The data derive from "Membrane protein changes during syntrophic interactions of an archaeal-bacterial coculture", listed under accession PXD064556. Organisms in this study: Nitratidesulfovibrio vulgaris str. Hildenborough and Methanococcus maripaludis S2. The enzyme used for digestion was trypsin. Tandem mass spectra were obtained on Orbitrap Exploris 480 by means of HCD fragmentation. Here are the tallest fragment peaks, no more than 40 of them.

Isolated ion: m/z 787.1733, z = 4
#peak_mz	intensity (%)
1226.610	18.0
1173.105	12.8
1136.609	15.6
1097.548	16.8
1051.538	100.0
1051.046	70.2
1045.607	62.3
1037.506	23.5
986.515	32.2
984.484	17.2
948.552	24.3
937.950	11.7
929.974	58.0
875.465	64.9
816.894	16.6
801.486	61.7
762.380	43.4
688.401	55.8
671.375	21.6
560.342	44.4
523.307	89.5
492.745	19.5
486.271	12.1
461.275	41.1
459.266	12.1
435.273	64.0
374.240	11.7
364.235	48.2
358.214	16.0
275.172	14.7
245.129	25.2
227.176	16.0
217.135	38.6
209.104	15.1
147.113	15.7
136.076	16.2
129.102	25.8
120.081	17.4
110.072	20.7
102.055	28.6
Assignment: IIHAPDDIPIGSYHTIDIEPFLQVSVQK (confidence 0.99)
Modified residues: none; Formula: C145H225N35O43; Monoisotopic mass: 3144.6496 Da; Bonds covered: 16 of 27; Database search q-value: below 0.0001; Observed mass: 3144.664 Da; Order taken from the database: P5-D7, P9-D17
Fragment ions:
y1: 147.11
y2: 275.17
y3: 374.24
y4: 461.28
y5: 560.34
y6: 688.40
y7: 801.49
y8: 948.55
y9: 1045.61
y9++: 523.31
b2: 227.18
b3: 364.24
b4: 435.27
b7: 762.38
b8: 875.47
b17++: 929.97
b18++: 986.52
b19++: 1051.05
b21++: 1173.11
y1-H2O: 129.10
y6-NH3: 671.38
HA internal: 209.10
PF-CO internal: 217.14
PF internal: 245.13
PFL internal: 358.21
PFLQ internal: 486.27
Imm-E: 102.06
Imm-H: 110.07
Imm-F: 120.08
Imm-Y: 136.08